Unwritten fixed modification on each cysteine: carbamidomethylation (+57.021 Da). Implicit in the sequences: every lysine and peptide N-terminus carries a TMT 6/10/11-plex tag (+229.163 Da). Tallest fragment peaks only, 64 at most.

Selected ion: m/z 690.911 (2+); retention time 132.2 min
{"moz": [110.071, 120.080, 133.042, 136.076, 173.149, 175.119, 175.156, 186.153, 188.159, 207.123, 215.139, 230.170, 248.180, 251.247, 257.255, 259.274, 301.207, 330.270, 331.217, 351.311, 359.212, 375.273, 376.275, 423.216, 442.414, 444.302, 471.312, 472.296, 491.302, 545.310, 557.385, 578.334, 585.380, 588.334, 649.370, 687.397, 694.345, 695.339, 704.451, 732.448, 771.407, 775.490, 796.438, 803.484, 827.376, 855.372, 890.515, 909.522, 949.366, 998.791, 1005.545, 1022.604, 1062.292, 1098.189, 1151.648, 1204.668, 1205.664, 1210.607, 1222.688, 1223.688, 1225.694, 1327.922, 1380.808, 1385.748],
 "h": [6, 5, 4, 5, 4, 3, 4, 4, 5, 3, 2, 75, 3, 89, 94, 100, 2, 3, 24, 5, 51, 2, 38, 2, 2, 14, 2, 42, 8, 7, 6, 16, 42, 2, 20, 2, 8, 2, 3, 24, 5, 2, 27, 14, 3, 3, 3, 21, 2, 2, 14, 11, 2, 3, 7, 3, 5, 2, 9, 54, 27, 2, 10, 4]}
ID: ELLFASDK (0.99)
Formula: C58[13C]8H107N11[15N]2O18; Calculated monoisotopic mass: 1379.8066 Da; Matched intensity: 49%; Source protein: fructose-bisphosphate aldolase (G5D8W3); Residues: 2-9; Observed mass: 1379.807 Da
Ion assignments: Imm-F = 120.080; whole tag = 230.170; a1 = 331.217; b1 = 359.212; y1 = 376.275; a2 = 444.302; b2 = 472.296; y2 = 491.302; a3 = 557.385; y3 = 578.334; b3 = 585.380; y4 = 649.370; a4 = 704.451; b4 = 732.448; a5 = 775.490; y5 = 796.438; b5 = 803.484; b6 = 890.515; y6 = 909.522; b7 = 1005.545; y7 = 1022.604; precursor = 1380.808

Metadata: Material from Mytilus galloprovincialis was analysed. Sample details: run type: fraction series; material: gills; mixed conditions: control, solvent control (acetone) and TDCPP 10 µg/L at 7 and 28 days; extract: high pH reversed-phase peptide fraction; fraction: fraction 5. The protease used was trypsin. Measurements were performed with LTQ Orbitrap Elite as the instrument.